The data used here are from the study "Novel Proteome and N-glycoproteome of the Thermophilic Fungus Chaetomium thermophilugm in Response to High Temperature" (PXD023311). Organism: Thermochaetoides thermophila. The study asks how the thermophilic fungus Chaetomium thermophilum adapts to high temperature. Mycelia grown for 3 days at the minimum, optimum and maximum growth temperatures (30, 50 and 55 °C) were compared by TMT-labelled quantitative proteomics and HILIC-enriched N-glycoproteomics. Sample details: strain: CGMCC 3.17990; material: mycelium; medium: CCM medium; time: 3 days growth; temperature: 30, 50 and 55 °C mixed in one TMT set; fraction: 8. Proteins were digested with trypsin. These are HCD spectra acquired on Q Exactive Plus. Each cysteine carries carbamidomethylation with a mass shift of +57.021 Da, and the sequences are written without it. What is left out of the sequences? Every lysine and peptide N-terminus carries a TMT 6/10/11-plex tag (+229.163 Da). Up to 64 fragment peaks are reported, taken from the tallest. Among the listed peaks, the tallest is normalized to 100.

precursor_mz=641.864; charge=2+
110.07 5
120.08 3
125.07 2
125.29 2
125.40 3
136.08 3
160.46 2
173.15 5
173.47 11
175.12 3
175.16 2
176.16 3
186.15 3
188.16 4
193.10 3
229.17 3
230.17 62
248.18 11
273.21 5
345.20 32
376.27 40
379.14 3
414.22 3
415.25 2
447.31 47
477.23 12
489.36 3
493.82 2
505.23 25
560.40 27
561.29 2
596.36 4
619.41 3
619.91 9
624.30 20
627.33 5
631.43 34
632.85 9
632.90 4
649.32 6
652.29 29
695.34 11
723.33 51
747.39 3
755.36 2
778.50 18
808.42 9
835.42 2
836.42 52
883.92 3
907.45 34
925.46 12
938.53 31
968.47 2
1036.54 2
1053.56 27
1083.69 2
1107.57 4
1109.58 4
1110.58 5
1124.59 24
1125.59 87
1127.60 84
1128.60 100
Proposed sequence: DCFALAK
Assignment confidence: 99%
Modified residues: only the fixed ones
Theoretical neutral mass: 1281.7157 Da
Matched intensity: 53%
Backbone bonds with an ion: 6 of 6
Protein: 26S proteasome regulatory subunit 6A (CTHT_0034780, G0S6F9)
Residues: 287-293
Species: Chaetomium thermophilum
Stretches of unproven order: none
Interpreted peaks: 376.27 (y(1)), 447.31 (y(2)), 560.40 (y(3)), 631.43 (y(4)), 778.50 (y(5)), 938.53 (y(6)), 345.20 (b(1)), 505.23 (b(2)), 652.29 (b(3)), 723.33 (b(4)), 836.42 (b(5)), 907.45 (b(6)), 477.23 (a(2)), 624.30 (a(3)), 695.34 (a(4)), 808.42 (a(5)), 379.14 (internal-CFA), 120.08 (F immonium), 230.17 (whole tag)